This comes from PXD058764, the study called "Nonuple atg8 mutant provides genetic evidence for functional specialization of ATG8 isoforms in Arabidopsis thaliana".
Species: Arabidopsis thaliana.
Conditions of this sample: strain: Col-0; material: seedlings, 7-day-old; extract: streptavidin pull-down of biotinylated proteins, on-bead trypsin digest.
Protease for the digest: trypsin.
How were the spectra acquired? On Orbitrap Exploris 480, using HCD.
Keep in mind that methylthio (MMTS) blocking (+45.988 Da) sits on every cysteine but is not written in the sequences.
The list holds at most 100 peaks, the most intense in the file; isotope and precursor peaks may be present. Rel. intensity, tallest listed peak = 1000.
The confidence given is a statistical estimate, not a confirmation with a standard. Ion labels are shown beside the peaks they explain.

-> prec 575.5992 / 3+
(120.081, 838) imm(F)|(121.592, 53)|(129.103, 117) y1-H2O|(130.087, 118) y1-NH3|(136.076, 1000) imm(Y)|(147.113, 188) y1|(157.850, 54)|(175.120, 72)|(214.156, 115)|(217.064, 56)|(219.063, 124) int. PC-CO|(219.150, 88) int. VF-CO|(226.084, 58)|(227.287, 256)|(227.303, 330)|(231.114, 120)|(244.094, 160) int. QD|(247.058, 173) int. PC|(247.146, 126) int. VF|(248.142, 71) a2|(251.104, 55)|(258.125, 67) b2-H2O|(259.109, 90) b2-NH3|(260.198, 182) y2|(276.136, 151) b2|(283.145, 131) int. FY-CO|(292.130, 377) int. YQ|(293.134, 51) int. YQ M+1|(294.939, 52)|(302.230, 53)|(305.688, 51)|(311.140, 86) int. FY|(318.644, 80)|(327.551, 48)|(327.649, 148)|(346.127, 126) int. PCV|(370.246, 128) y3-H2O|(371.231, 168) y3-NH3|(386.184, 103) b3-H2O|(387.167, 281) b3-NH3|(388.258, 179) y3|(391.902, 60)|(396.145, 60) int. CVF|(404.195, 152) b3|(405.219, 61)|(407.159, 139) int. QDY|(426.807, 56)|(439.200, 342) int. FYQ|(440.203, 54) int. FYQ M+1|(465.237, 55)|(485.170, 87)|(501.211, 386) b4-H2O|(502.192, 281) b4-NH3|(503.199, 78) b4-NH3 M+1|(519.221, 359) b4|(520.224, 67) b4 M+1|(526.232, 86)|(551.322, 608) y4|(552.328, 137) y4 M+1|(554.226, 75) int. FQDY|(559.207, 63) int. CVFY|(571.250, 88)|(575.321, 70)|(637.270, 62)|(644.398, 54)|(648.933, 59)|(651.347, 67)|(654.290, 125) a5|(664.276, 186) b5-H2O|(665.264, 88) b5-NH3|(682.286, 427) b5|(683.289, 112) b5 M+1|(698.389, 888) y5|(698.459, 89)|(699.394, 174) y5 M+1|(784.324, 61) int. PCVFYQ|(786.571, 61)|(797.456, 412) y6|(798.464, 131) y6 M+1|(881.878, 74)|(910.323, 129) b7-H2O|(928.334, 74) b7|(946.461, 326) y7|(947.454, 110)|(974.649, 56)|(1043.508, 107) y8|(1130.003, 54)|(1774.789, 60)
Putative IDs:
  QFQDYPCVFYQIK	0.99
Formula: C81H113N17O21S2; Monoisotopic mass: 1723.7738 Da; Bonds covered: 11 of 12; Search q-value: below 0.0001; Measured neutral mass: 1723.776 Da